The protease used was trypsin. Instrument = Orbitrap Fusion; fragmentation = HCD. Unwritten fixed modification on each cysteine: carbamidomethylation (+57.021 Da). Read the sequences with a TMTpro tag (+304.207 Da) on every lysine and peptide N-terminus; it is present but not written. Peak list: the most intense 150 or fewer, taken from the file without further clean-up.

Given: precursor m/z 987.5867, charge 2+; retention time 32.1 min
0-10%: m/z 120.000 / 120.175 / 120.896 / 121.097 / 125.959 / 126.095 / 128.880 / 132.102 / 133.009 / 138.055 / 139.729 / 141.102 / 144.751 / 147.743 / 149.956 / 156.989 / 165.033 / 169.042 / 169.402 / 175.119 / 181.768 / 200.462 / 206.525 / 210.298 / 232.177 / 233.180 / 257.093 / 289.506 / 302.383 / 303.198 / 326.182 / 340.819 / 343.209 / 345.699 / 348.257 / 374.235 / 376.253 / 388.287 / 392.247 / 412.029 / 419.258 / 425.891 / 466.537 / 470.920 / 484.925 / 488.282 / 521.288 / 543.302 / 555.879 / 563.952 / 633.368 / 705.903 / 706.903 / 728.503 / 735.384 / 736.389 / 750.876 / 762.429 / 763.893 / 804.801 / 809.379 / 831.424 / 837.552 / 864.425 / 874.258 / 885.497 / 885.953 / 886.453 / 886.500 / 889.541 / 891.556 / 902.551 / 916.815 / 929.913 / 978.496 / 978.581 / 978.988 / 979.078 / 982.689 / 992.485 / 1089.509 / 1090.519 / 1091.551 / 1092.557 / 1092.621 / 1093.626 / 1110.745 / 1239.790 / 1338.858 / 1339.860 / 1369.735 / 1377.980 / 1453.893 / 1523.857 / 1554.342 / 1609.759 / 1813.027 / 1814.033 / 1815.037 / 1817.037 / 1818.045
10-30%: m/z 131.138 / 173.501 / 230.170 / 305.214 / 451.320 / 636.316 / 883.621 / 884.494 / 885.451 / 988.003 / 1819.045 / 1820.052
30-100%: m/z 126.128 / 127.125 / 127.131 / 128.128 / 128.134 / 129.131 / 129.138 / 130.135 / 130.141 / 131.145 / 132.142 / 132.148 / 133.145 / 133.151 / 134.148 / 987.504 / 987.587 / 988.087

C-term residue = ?
Lysine, i.e. K.

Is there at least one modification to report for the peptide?
No, none.

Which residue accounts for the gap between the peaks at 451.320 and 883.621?
Gap of 432.301 observed, consistent with residue mass 432.302 for lysine (K) with a TMTpro tag.

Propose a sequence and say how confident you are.
- SEDVEQVKK, probability 0.99

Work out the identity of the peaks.
451.320 y1, 883.621 y2, 982.689 y3, 1110.745 y4, 555.879 y4++, 1239.790 y5, 1338.858 y6, 1453.893 y7, 392.247 b1, 521.288 b2, 636.316 b3, 735.384 b4, 864.425 b5, 992.485 b6, 1091.551 b7, 1523.857 b8, 762.429 b8++, 978.581 parent-H2O++, 987.587 parent++, 305.214 intact tag, 126.128 reporter ion, 127.125 reporter ion, 127.131 reporter ion, 128.128 reporter ion, 128.134 reporter ion, 129.131 reporter ion, 129.138 reporter ion, 130.135 reporter ion, 130.141 reporter ion, 131.138 reporter ion, 131.145 reporter ion, 132.142 reporter ion, 132.148 reporter ion, 133.145 reporter ion, 133.151 reporter ion, 134.148 reporter ion, 736.389 b4 iso1, 979.078 parent-H2O++ iso1, 988.087 parent++ iso1, 1092.557 b7 iso1, 1339.860 y6 iso1